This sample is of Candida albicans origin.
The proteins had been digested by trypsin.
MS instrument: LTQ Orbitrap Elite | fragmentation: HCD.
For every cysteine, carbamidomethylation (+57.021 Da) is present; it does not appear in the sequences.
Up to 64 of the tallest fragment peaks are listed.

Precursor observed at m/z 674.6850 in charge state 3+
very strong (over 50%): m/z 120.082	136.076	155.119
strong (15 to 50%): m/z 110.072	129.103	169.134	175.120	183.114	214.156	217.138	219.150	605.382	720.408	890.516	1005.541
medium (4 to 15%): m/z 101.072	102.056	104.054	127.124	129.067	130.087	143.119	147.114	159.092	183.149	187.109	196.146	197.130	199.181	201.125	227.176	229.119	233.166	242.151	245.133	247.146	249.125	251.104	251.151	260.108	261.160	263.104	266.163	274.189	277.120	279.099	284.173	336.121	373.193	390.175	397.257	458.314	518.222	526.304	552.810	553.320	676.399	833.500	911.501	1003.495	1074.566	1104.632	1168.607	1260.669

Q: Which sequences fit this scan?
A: IMQLFESVYGNTIELHK
Probability correct: 0.99

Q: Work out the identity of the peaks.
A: 101.072 (immonium Q), 102.056 (immonium E), 104.054 (immonium M), 110.072 (immonium H), 120.082 (immonium F), 129.103 (y1-H2O), 130.087 (y1-NH3), 136.076 (immonium Y), 147.114 (y1), 217.138 (a2), 245.133 (b2), 266.163 (y2-H2O), 284.173 (y2), 373.193 (b3), 397.257 (y3), 526.304 (y4), 911.501 (y8), 1074.566 (y9), 1260.669 (y11)

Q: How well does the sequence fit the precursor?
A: Theory gives m/z 674.6837; the error is then +2.0 ppm.

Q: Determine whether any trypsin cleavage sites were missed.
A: The peptide contains none.

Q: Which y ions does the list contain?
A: y1, y2, y3, y4, y8, y9 and y11.

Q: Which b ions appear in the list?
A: b2 and b3.